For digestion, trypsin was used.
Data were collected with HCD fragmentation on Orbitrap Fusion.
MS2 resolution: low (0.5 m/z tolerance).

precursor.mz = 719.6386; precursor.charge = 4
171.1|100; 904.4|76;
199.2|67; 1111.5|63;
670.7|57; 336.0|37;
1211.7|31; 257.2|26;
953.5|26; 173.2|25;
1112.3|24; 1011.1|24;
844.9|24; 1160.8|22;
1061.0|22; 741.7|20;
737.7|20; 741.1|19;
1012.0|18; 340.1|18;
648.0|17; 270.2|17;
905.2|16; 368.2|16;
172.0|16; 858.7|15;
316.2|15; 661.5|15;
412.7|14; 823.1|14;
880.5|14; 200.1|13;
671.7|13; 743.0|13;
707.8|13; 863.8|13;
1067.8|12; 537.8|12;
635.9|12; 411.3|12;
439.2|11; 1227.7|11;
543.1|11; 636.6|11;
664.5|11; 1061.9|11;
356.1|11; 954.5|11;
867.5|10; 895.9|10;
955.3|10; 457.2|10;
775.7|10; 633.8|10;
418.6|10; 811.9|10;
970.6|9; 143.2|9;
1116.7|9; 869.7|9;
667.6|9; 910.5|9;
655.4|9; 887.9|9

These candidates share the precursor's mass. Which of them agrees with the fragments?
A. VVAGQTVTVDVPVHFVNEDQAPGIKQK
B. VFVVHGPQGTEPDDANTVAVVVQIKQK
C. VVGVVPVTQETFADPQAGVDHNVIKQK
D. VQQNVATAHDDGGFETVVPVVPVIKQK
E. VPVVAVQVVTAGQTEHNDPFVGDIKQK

(A)
Matched b and y ion counts: 25 for A, 8 for B, 7 for C, 7 for D and 5 for E.

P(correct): 99%
Assigned peaks: a2 = 171.1, b2 = 199.2, y2-H2O = 257.2, b3 = 270.2, y6^2+ = 336.0, y14^3+ = 537.8, b7 = 655.4, y6 = 670.7, y6 isotope = 671.7, y13^2+ = 737.7, b15^2+ = 775.7, y8 or y24^3+ = 869.7, y16^2+ = 904.4, y17^2+ or b10-NH3 = 953.5, b10 = 970.6, y18^2+ = 1011.1, y19^2+ = 1061.0, y20^2+ = 1111.5, y21^2+ = 1160.8, y11 = 1227.7